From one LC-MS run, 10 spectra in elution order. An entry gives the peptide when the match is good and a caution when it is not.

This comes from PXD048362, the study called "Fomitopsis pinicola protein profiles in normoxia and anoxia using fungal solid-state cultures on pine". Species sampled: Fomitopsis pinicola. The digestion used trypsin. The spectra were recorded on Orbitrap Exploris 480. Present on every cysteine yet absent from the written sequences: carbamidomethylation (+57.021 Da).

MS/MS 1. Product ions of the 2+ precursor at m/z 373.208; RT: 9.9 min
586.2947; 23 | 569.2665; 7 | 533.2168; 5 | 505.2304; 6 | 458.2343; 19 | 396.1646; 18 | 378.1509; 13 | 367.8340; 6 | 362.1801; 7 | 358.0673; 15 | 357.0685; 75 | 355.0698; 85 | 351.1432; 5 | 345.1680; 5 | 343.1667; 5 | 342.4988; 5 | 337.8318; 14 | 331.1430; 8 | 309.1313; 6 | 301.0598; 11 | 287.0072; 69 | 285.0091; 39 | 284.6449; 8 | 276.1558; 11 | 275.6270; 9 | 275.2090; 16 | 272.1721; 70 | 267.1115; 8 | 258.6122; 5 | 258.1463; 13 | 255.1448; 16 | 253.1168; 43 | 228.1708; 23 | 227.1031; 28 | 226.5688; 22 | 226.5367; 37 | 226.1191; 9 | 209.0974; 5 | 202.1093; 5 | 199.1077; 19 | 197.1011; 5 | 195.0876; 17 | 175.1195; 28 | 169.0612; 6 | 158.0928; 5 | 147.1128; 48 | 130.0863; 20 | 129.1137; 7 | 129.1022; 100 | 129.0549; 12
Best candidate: no reliable match

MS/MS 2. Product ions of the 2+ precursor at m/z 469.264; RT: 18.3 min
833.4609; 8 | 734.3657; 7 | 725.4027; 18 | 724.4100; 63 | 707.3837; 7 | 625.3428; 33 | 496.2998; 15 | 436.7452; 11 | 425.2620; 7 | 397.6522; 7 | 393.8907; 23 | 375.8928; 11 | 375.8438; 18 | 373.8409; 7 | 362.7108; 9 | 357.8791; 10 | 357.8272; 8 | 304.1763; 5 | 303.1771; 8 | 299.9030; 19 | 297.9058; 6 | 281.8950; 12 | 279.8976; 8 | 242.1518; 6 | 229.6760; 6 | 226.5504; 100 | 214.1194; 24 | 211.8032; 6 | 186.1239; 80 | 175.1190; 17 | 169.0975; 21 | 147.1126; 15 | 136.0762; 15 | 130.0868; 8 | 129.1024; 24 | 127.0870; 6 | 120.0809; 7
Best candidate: NVVEAHLR - good, 90%
Elemental formula: C40H68N14O12
Assignments:
ion	m/z
y1	175.1190
y3	425.2620
y4	496.2998
y5	625.3428
y6	724.4100
y6^2	362.7108
b2	214.1194
y6-NH3	707.3837
a2	186.1239

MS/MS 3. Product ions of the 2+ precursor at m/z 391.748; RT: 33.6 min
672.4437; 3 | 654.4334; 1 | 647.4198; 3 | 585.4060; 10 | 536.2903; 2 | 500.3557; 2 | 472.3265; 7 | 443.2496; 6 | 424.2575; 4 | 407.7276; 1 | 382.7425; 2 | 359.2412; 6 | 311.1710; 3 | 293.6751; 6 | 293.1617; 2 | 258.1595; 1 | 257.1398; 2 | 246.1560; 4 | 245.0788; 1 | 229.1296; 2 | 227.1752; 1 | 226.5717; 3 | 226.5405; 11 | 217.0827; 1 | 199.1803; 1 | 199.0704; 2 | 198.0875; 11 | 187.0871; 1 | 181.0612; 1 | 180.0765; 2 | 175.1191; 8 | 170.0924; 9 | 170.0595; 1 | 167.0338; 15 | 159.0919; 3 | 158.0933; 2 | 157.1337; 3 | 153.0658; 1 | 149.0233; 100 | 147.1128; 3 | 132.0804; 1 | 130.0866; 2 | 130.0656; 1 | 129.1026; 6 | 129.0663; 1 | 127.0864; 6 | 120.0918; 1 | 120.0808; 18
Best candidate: unidentified

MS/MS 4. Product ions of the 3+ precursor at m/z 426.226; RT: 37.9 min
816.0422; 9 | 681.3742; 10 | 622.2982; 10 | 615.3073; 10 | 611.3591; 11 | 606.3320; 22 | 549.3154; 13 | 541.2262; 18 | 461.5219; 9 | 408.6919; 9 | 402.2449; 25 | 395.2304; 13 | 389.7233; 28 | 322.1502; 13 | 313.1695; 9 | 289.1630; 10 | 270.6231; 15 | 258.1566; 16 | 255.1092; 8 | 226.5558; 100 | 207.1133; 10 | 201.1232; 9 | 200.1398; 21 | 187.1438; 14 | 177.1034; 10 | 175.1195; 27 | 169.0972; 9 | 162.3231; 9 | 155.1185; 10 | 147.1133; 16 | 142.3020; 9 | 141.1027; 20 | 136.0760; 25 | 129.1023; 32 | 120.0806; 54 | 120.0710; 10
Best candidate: QADKDLGFLNR - good, 95%
Elemental formula: C55H89N17O18
Assignments:
ion	m/z
y1	175.1195
y2	289.1630
y3	402.2449
y4	549.3154
y5	606.3320
b5-NH3	541.2262
b5-H2O^2	270.6231
imm(F)	120.0806

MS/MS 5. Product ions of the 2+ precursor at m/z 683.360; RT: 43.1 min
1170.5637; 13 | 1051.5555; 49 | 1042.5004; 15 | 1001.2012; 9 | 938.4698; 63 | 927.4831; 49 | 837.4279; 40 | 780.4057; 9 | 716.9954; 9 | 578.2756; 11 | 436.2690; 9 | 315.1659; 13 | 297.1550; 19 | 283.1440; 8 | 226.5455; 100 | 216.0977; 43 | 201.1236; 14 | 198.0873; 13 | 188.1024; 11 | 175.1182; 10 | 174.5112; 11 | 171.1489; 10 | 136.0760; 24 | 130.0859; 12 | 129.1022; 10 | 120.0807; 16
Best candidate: unidentified

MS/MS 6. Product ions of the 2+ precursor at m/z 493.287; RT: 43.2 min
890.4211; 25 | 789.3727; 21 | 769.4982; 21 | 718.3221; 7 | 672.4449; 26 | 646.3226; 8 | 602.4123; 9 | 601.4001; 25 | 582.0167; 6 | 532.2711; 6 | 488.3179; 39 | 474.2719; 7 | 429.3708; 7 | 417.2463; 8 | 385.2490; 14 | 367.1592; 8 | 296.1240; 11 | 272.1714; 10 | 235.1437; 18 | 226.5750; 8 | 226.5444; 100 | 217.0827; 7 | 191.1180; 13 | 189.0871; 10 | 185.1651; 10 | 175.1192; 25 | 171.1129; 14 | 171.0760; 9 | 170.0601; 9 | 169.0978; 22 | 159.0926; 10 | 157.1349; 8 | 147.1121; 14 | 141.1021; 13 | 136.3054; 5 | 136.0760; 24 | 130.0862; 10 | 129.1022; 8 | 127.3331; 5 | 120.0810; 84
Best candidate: ESPAITLVR - good, 95%
Elemental formula: C43H76N12O14
Assignments:
ion	m/z
y1	175.1192
y4	488.3179
y5	601.4001
y6	672.4449
y7	769.4982
y7^2	385.2490
b2	217.0827
b3-H2O	296.1240
b4-H2O	367.1592
a2	189.0871

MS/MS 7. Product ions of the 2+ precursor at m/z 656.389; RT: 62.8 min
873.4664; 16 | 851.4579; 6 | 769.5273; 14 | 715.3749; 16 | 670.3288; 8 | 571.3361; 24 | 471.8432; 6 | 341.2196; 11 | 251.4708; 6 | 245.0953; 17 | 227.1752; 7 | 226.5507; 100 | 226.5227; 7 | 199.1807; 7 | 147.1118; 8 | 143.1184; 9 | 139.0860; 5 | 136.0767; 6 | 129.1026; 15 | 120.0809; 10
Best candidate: no reliable match

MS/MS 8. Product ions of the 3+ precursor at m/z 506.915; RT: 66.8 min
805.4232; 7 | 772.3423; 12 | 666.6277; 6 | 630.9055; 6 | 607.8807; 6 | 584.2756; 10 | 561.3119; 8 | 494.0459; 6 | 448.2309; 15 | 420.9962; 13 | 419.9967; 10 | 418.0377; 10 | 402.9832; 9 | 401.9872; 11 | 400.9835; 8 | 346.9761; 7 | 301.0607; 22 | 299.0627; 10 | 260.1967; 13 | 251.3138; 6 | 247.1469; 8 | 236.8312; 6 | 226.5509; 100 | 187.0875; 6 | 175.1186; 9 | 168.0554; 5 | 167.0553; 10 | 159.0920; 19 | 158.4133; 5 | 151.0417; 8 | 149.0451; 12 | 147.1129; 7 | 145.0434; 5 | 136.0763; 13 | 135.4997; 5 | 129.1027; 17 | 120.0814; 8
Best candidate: DRPSQMGWLWSR - good, 90%
Elemental formula: C67H99N21O18S
Assignments:
ion	m/z
y1	175.1186
y3	448.2309
y4	561.3119
b5	584.2756
b7	772.3423
imm(W)	159.0920

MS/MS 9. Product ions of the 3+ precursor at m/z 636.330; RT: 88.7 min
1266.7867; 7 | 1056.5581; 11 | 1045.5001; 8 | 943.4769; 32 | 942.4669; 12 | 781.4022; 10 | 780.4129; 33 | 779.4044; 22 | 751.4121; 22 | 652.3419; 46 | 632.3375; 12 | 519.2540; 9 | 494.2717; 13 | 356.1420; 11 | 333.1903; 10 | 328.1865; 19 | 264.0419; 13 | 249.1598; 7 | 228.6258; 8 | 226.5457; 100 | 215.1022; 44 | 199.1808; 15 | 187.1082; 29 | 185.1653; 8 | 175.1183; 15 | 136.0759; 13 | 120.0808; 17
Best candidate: no peptide assigned
Part of the spectrum fits: DVLYFLADASR/2 at m/z 635.33, with y1 175.1183, b2 215.1022, b3 328.1865, y3 333.1903, y5 519.2540, y6 632.3375, y7 779.4044, y8 942.4669

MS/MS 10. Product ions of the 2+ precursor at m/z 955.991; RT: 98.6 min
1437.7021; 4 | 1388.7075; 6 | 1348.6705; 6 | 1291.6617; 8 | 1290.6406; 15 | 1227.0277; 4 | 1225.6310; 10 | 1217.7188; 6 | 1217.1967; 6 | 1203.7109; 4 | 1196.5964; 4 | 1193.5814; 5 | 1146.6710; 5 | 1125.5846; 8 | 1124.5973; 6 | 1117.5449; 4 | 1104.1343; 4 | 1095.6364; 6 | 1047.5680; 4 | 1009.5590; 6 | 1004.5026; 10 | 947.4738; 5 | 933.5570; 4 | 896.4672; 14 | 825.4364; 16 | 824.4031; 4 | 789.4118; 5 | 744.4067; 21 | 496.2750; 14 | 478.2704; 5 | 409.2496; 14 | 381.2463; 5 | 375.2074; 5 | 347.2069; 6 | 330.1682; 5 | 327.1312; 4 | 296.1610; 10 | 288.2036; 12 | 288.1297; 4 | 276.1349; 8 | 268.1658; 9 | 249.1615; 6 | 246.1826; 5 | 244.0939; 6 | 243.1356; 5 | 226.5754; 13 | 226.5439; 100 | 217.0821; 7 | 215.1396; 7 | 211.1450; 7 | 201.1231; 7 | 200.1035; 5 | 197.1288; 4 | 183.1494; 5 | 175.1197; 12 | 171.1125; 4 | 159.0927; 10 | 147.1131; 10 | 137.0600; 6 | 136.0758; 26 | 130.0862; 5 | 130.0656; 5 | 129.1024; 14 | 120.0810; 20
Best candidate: FAGVVFPGETLVTEMWK - good, 85%
Elemental formula: C91H135N19O24S
Assignments:
ion	m/z
y1	147.1131
y10	1193.5814
y11	1290.6406
y12	1437.7021
b3	276.1349
b4	375.2074
y1-H2O	129.1024
y1-NH3	130.0862
a4	347.2069
p-NH3^2	947.4738
imm(F)	120.0810
imm(W)	159.0927